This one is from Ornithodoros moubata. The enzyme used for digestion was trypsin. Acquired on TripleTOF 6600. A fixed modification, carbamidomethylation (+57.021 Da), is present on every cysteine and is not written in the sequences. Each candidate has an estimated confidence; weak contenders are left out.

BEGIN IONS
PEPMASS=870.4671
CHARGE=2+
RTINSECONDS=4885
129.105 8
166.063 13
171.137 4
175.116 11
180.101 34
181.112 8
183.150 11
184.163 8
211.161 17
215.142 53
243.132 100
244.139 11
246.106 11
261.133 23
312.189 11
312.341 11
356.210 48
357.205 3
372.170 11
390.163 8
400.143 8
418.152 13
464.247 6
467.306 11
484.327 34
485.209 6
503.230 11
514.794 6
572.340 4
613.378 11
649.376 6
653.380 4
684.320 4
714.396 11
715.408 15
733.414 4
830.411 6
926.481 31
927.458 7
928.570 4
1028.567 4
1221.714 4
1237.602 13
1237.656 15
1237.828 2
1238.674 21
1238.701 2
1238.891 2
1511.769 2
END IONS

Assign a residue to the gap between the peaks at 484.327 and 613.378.
A residue mass of 129.043, that of glutamate (E), matches the observed gap of 129.051.

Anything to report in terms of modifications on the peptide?
Yes. Present: oxidation on M4.

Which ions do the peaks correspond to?
mz,ion
175.116,y1
215.142,a2
243.132,b2
244.139,b2+i
312.189,int PIT
356.210,b3
390.163,int EIM[Oxidation]
467.306,y4-NH3
484.327,y4
503.230,b4
613.378,y5
649.376,b6-CH4SO
684.320,y12-NH3^2
714.396,y6
926.481,y8
1237.656,y11
1238.674,y11+i

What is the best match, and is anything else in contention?
IEIM[Oxidation]PITPDTEPIVR
Chance of being right: 0.99
Runners-up: -